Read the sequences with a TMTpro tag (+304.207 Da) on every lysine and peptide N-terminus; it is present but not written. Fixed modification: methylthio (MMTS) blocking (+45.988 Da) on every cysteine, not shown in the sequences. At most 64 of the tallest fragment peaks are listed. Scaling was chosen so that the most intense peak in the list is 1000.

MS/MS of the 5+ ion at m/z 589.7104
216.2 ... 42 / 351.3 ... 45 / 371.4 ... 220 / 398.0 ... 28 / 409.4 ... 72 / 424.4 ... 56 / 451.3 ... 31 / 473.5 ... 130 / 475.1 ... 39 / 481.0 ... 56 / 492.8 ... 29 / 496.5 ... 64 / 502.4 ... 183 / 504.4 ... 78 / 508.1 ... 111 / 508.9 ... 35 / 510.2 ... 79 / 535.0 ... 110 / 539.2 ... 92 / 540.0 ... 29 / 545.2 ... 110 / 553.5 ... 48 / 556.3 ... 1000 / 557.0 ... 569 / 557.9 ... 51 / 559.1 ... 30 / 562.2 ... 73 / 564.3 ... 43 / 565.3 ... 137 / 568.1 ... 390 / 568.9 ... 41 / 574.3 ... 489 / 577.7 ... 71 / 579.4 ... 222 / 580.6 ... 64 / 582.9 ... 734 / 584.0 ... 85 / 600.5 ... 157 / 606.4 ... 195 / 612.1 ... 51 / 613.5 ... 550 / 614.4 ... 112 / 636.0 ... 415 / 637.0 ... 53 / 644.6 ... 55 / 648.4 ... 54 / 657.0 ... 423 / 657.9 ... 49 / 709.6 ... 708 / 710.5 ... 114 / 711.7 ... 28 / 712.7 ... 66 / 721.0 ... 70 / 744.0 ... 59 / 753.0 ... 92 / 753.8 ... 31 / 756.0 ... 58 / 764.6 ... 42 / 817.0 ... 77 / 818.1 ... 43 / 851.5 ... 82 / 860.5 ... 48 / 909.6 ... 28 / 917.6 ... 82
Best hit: AVEGGHVNMAFSQSNPPSELHK [99%]
Mods: only the fixed ones | Formula: C116[13C]14H204N32[15N]4O39S | Theoretical neutral mass: 2943.5158 Da | Cleavages seen: 10 of 21 | Protein match: ALK tyrosine kinase receptor (ALK, Q9UM73) | Organism: Homo sapiens | Measured neutral mass: 2943.516 Da | Specificity: one end was not made by the enzyme | Residues the ladder does not order: A1-N8, P17-H21
What each peak is:
451.3 → y1
508.1 → y6^2
535.0 → b8^2
556.3 → y7^2
582.9 → y13^3
600.5 → b9^2
613.5 → y8^2
636.0 → b10^2
657.0 → y9^2
709.6 → b11^2
753.0 → b12^2
764.6 → y11^2
817.0 → b13^2
860.5 → b14^2
917.6 → y5 or b15^2

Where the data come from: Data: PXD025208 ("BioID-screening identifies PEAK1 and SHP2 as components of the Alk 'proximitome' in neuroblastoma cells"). The biological material was derived from Homo sapiens. Enzyme used for proteolysis: trypsin. The instrument was Orbitrap Fusion Lumos, and the fragmentation method was CID. Fragment m/z values are accurate only to about 0.5.